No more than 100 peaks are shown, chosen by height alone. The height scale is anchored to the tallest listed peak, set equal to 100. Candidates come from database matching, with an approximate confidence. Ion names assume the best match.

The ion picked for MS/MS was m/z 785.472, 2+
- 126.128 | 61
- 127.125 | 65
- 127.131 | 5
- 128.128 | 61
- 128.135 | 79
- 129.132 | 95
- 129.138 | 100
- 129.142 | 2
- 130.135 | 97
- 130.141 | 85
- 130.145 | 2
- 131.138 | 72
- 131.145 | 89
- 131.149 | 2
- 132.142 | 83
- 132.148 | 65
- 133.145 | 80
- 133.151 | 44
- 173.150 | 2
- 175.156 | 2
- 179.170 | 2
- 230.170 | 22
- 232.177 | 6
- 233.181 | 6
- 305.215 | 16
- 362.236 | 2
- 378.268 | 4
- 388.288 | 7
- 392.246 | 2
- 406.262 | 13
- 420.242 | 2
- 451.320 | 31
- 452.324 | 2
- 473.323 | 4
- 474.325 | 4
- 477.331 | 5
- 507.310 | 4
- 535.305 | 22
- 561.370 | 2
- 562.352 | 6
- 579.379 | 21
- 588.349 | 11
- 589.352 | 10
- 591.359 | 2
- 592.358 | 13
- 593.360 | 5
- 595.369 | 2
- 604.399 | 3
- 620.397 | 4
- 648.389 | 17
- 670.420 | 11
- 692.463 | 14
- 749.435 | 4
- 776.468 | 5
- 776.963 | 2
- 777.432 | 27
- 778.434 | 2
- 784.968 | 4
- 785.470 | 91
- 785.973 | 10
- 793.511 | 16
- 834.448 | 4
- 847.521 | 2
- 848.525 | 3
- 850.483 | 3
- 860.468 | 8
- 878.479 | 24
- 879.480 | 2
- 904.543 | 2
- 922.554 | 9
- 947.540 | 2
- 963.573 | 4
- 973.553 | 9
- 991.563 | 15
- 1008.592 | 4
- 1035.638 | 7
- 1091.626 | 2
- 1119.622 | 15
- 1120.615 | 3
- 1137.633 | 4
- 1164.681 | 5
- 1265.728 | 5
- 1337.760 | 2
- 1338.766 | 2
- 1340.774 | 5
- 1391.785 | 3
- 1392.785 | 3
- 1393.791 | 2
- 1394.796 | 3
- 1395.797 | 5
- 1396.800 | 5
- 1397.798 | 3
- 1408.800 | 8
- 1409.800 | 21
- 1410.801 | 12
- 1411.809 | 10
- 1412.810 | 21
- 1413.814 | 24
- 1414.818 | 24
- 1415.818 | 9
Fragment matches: 451.32 is y1 | 579.38 is y2 | 692.46 is y3 | 793.51 is y4 | 922.55 is y5 | 1035.64 is y6 | 1164.68 is y7 | 406.26 is b1 | 535.31 is b2 | 648.39 is b3 | 777.43 is b4 | 878.48 is b5 | 991.56 is b6 | 1119.62 is b7 | 561.37 is y2-H2O | 562.35 is y2-NH3 | 904.54 is y5-H2O | 860.47 is b5-H2O | 973.55 is b6-H2O | 378.27 is a1 | 507.31 is a2 | 620.40 is a3 | 749.44 is a4 | 850.48 is a5 | 963.57 is a6 | 1091.63 is a7 | 776.47 is precursor-H2O(2+) | 785.47 is precursor(2+) | 305.22 is intact tag | 126.13 is reporter | 127.13 is reporter | 127.13 is reporter | 128.13 is reporter | 128.14 is reporter | 129.13 is reporter | 129.14 is reporter | 129.14 is reporter | 130.14 is reporter | 130.14 is reporter | 130.15 is reporter | 131.14 is reporter | 131.15 is reporter | 131.15 is reporter | 132.14 is reporter | 132.15 is reporter | 133.15 is reporter | 133.15 is reporter | 452.32 is y1 M+1 | 778.43 is b4 M+1 | 785.97 is precursor(2+) M+1 | 879.48 is b5 M+1
Peptide: (+304.21)-TELETLQK(+304.21) (confident)
Matched intensity: 83%; Bond coverage: 7 of 7; Order not fixed by the main ion series: none

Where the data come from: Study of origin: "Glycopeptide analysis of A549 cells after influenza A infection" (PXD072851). Sample details: organism: Homo sapiens; influenza A virus; strain: A549; material: cells; fraction: F14. For digestion, trypsin was used. Ion dissociation was performed by HCD.